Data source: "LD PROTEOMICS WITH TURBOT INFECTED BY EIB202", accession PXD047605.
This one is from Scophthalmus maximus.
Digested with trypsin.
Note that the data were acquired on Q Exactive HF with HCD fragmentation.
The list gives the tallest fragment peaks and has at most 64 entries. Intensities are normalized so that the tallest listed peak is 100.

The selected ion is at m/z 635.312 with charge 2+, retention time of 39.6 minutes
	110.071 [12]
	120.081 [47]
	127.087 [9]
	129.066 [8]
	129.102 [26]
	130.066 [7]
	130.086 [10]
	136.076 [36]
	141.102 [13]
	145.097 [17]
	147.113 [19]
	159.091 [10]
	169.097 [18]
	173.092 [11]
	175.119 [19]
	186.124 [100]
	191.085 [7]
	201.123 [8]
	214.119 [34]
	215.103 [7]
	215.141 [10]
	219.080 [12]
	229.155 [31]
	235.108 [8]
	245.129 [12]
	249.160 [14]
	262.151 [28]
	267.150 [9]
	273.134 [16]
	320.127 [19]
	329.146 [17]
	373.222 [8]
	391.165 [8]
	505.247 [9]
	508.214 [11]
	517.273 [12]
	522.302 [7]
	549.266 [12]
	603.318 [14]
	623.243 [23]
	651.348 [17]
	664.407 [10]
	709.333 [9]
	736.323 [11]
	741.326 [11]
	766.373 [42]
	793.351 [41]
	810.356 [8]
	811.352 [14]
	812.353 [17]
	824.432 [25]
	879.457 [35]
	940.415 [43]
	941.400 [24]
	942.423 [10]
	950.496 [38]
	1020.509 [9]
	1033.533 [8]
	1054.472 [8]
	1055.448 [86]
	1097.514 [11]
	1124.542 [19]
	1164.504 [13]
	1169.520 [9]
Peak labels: 120.081: imm F | 766.373: y6+ | 950.496: y8+ | 879.457: y7+ | 320.127: b3+ | 175.119: y1+ | 145.097: a2+ | 651.348: y5+ | 549.266: y9++ | 517.273: y9-CH4SO++ | 173.092: b2+ | 391.165: b4+ | 1033.533: y9-CH4SO+ | 522.302: y4+
Candidates, best first:
- TAM[Oxidation]ALDESLFR (99%)
Modifications: oxidation on M3
Calculated mass: 1268.6071 Da
Backbone bonds with an ion: 7 of 10
Measured neutral mass: 1268.609 Da
Order taken from the database: T1-A2, S8-F10